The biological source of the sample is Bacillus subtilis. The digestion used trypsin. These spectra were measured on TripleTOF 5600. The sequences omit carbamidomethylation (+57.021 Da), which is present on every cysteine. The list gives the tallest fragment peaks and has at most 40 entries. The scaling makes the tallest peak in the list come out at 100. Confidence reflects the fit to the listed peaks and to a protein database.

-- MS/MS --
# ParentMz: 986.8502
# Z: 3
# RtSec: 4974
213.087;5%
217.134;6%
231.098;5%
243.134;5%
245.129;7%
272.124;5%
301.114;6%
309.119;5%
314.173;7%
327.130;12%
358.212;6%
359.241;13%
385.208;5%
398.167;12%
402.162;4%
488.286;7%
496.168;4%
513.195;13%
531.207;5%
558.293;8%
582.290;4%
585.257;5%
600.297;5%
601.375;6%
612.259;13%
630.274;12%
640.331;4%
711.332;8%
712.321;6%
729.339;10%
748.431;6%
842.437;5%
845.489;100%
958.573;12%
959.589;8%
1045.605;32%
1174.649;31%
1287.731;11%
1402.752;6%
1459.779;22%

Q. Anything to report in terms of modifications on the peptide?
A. No modifications to list.

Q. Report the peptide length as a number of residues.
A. The peptide has 28 residues.

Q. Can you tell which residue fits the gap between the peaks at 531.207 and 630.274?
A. Delta = 99.067; match: valine (V) (residue mass 99.068).

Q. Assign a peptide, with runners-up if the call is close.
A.
  ETNADVVITEIGGTVGDIESLPFLEAIR | secure

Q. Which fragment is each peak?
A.
  359.241 y(3)
  488.286 y(4)
  748.431 y(6)
  845.489 y(7)
  958.573 y(8)
  1045.605 y(9)
  1174.649 y(10)
  1287.731 y(11)
  1402.752 y(12)
  1459.779 y(13)
  231.098 b(2)
  531.207 b(5)
  630.274 b(6)
  729.339 b(7)
  213.087 b(2)-H2O
  327.130 b(3)-H2O
  398.167 b(4)-H2O
  513.195 b(5)-H2O
  612.259 b(6)-H2O
  711.332 b(7)-H2O
  712.321 b(7)-NH3
  217.134 int. PF-CO
  243.134 int. EI
  245.129 int. PF
  272.124 int. VGD
  301.114 int. NAD
  314.173 int. DVV
  358.212 int. LPF
  385.208 int. ADVV
  402.162 int. TNAD
  558.293 int. PFLEA

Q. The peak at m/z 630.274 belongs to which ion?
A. The peak at m/z 630.274 comes from b(6), that is, the first 6 residues (ETNADV), charge 1+.

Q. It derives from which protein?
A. CTP synthase (pyrG, P13242), residues 132 to 159.

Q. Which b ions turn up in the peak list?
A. b2, b5, b6 and b7.

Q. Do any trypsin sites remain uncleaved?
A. It has none.